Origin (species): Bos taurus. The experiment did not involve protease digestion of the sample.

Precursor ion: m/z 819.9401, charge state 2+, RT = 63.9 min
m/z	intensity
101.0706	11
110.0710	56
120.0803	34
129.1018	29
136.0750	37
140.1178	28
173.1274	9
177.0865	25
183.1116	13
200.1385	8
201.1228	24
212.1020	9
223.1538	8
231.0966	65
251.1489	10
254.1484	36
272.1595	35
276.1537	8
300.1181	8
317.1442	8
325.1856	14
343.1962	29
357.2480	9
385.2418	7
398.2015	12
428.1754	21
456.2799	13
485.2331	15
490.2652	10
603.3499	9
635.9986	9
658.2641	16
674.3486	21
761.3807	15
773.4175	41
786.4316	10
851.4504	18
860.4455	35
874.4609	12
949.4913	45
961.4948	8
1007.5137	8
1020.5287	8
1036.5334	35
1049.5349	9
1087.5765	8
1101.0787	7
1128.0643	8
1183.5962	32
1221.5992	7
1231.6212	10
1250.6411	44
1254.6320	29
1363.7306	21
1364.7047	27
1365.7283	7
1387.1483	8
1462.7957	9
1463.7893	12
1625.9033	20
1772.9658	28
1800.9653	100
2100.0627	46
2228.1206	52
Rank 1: LSALAFSPDGKYIVTG
Estimated confidence: 99%
Molecular formula: C76H119N17O23; Monoisotopic mass: 1637.8665 Da; Matched intensity: 44%; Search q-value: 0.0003; Protein match: WD repeat domain 62 (WDR62, A0AAA9S2T5); Observed mass: 1637.866 Da; Order taken from the database: L1-S2, P8-K11, T15-G16
Assigned peaks:
101.0706	11	?
110.0710	56	?
120.0803	34	F immonium
129.1018	29	?
136.0750	37	Y immonium
140.1178	28	?
173.1274	9	a2
177.0865	25	y2
183.1116	13	b2-H2O
200.1385	8	?
201.1228	24	b2
212.1020	9	?
223.1538	8	?
231.0966	65	?
251.1489	10	?
254.1484	36	b3-H2O
272.1595	35	b3
276.1537	8	y3
300.1181	8	internal SPD
317.1442	8	?
325.1856	14	?
343.1962	29	internal SALA
357.2480	9	a4
385.2418	7	b4
398.2015	12	internal PDGK
428.1754	21	?
456.2799	13	b5
485.2331	15	?
490.2652	10	?
603.3499	9	b6
635.9986	9	?
658.2641	16	?
674.3486	21	internal PDGKYI
761.3807	15	?
773.4175	41	b15-H2O^2
786.4316	10	?
851.4504	18	?
860.4455	35	?
874.4609	12	?
949.4913	45	y9
961.4948	8	?
1007.5137	8	?
1020.5287	8	?
1036.5334	35	y10
1049.5349	9	?
1087.5765	8	b11
1101.0787	7	?
1128.0643	8	?
1183.5962	32	y11
1221.5992	7	?
1231.6212	10	?
1250.6411	44	b12
1254.6320	29	y12
1363.7306	21	b13
1364.7047	27	?
1365.7283	7	?
1387.1483	8	?
1462.7957	9	b14
1463.7893	12	b14+i
1625.9033	20	?
1772.9658	28	?
1800.9653	100	?
2100.0627	46	?
2228.1206	52	?